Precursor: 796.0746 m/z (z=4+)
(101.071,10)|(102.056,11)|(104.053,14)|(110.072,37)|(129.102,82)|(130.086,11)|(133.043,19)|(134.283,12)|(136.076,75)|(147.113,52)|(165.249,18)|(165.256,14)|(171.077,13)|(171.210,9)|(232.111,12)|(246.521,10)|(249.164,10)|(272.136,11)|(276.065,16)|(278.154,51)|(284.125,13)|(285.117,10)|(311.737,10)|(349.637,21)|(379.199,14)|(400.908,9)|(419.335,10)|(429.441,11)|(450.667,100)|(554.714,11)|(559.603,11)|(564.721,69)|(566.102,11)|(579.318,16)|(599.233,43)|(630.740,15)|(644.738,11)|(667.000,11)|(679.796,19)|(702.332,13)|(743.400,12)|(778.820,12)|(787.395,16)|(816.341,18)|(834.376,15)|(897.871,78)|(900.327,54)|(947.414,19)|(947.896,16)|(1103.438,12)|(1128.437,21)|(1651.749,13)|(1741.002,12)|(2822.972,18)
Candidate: DRHC(cam)ESDLDC(cam)VYGTDC(cam)RTSC(cam)DLSTMK (99%)
PTMs: carbamidomethylation on C4, carbamidomethylation on C10, carbamidomethylation on C16 and carbamidomethylation on C20; Calculated monoisotopic mass: 3180.2675 Da; Error: +0.6 ppm; Explained intensity: 67%; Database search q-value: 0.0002; Protein match: Divergent protein kinase domain 1A (Dipk1a, Q9D6I7); Position in protein: 328-353; Species: Mus musculus; Neutral mass: 3180.269 Da
Explained peaks:
102.06: immonium E
104.05: immonium M
110.07: immonium H
129.10: y1-H2O+
130.09: y1-NH3+
133.04: immonium C(cam)
136.08: immonium Y
147.11: y1+
272.14: b2+
276.07: int. DC(cam)
278.15: y2+
285.12: b4++
349.64: b5++
379.20: y3+
450.67: b7++
564.72: b9++
579.32: y5+
644.74: b10++
679.80: y11++
816.34: y14++
897.87: y15++
900.33: b7+
947.41: y16++
1128.44: b9+

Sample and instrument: Sample organism: Mus musculus. Sample details: fraction: SAX fraction pH 3. The sample was digested using trypsin. Fragmentation type: HCD.